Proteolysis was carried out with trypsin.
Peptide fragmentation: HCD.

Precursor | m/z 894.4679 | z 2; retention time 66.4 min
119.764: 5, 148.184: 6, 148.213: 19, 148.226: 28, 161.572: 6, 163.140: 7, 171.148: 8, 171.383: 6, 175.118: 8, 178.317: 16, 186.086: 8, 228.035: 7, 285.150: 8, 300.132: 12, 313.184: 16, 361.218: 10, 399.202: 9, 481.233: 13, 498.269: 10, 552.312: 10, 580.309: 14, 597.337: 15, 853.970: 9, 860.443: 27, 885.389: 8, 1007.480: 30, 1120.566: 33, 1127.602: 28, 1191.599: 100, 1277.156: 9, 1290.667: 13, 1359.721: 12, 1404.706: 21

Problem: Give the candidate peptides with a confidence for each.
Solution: VVNANVAIM[Oxidation]GDVLDSVR
Est. probability: 0.99
Close rivals: none

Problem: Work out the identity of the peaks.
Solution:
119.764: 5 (unknown), 148.184: 6 (unknown), 148.213: 19 (unknown), 148.226: 28 (unknown), 161.572: 6 (unknown), 163.140: 7 (unknown), 171.148: 8 (a2), 171.383: 6 (unknown), 175.118: 8 (y1), 178.317: 16 (unknown), 186.086: 8 (internal-NA), 228.035: 7 (unknown), 285.150: 8 (unknown), 300.132: 12 (internal-NAN), 313.184: 16 (b3), 361.218: 10 (y3), 399.202: 9 (unknown), 481.233: 13 (unknown), 498.269: 10 (b5), 552.312: 10 (unknown), 580.309: 14 (b6-NH3), 597.337: 15 (b6), 853.970: 9 (unknown), 860.443: 27 (y8), 885.389: 8 (unknown), 1007.480: 30 (y9), 1120.566: 33 (y10), 1127.602: 28 (y11-CH4SO), 1191.599: 100 (y11), 1277.156: 9 (unknown), 1290.667: 13 (y12), 1359.721: 12 (unknown), 1404.706: 21 (y13)

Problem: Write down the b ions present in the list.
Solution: b3, b5 and b6.

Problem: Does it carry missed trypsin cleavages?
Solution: Missed cleavages: none.